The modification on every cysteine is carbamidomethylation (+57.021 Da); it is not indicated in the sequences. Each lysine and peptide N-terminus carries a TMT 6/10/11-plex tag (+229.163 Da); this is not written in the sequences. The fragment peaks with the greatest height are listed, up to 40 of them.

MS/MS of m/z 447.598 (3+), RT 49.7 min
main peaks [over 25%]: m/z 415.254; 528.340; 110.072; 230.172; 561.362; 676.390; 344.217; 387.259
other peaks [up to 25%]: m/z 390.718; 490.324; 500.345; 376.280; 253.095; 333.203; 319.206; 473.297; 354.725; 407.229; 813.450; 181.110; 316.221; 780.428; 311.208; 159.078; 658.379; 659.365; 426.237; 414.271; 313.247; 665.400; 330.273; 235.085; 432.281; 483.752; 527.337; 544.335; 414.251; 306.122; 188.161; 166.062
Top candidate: NALHDANK (prob. 99%)
Calculated mass: 1339.7614 Da | Matched intensity: 94% | Cleavages seen: 7 of 7 | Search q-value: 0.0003 | Species: Desulfitobacterium hafniense | Cleavage: one end was not made by the enzyme | Order not shown by the fragments: none
Interpreted peaks: 110.072 = imm. H; 230.172 = whole tag; 253.095 = internal HD; 316.221 = a1; 333.203 = b4++; 344.217 = b1; 376.280 = y1; 387.259 = a2; 390.718 = b5++; 407.229 = y5++; 415.254 = b2; 426.237 = b6++; 473.297 = y2-NH3; 490.324 = y2; 500.345 = a3; 528.340 = b3; 544.335 = y3-NH3; 561.362 = y3; 658.379 = y4-H2O; 659.365 = y4-NH3; 665.400 = b4; 676.390 = y4; 780.428 = b5; 813.450 = y5

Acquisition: The analysed material came from Desulfitobacterium hafniense DCB-2. Sample details: strain: DCB-2; material: cells; extract: OFF-Gel peptide fraction; fraction: 09. The peptides come from proteins digested with trypsin. The measurements used Orbitrap Fusion Lumos as the mass spectrometer and HCD for fragmentation.